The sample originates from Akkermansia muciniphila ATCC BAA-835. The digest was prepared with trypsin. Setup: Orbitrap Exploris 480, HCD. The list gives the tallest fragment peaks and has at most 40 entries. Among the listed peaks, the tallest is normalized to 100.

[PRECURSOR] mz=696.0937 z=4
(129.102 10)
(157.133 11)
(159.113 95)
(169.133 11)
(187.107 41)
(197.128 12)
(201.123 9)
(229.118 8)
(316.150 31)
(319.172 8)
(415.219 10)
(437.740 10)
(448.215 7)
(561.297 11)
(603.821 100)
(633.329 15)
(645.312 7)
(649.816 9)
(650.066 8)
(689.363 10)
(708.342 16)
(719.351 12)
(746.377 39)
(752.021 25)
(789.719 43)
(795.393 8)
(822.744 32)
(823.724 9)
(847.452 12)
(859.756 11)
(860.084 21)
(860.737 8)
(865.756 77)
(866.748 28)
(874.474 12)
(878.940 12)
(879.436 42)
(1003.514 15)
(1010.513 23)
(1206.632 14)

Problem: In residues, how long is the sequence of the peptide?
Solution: A total of 25 residues.

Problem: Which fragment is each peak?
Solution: 319.172 y3+; 448.215 y4+; 561.297 y5+; 689.363 y6+; 746.377 y7+; 874.474 y8+; 437.740 y8++; 1003.514 y9+; 633.329 y11++; 719.351 y13++; 708.342 y19+++; 752.021 y20+++; 789.719 y21+++; 822.744 y22+++; 865.756 y23+++; 187.107 b2+; 316.150 b3+; 415.219 b4+; 159.113 a2+; 201.123 internal-VE-CO; 229.118 internal-VE

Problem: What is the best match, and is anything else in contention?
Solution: SVEVLMGRNDKDGDYVEKGQLEGSR
Chance of being right: 0.99
Other contenders: none found

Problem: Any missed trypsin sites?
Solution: 3, after R8, K11 and K18.

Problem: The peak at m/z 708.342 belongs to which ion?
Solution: The ion observed at m/z 708.342 is y19+++. It represents the last 19 residues (GRNDKDGDYVEKGQLEGSR), charge 3+.